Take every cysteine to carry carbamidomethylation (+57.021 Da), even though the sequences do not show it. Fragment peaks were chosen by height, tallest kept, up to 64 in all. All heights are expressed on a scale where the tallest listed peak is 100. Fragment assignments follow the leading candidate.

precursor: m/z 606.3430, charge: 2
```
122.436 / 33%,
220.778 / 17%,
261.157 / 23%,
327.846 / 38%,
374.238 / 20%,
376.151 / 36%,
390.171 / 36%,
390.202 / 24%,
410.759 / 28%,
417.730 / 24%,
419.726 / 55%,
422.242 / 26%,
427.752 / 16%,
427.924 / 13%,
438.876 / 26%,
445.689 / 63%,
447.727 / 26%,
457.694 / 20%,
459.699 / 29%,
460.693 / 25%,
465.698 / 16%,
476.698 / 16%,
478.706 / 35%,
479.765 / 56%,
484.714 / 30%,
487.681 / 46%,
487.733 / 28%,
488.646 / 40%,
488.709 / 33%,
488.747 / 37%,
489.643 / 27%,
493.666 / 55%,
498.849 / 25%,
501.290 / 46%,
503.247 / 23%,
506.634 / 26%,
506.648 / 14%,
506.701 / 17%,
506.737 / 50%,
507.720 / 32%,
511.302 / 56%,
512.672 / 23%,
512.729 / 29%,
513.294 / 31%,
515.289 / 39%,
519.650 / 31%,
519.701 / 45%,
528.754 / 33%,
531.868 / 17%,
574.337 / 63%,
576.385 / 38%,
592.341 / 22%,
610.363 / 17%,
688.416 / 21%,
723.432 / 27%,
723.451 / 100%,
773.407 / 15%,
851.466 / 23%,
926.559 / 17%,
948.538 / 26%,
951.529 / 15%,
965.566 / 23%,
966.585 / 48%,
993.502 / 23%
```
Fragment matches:
261.157,y2 +NK
374.238,y3 +L
511.302,y4 +H
610.363,y5 +V
723.451,y6 +L
965.566,y8 +EL
376.151,b3 +VM[Oxidation]E
419.726,b7 2+
951.529,b8 +L
948.538,y8-NH3
Leading candidate: VM[Oxidation]ELLVHLNK 99%
Mass error: -2.4 ppm
Share of listed intensity explained: 18%
Cleavages seen: 7 of 9
Protein match: Proteasome adapter and scaffold protein ECM29 (ECPAS, A0A3Q1MHX1)
Organism: Bos taurus
Order taken from the database: V1-M2, N9-K10

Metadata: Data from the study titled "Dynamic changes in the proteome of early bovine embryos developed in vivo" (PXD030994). Biological source: Bos taurus. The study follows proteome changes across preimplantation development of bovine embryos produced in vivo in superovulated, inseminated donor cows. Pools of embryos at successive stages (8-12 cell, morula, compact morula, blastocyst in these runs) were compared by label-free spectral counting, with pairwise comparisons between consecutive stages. Proteins were cut into peptides with trypsin. The mass spectrometer used for acquisition was timsTOF Pro.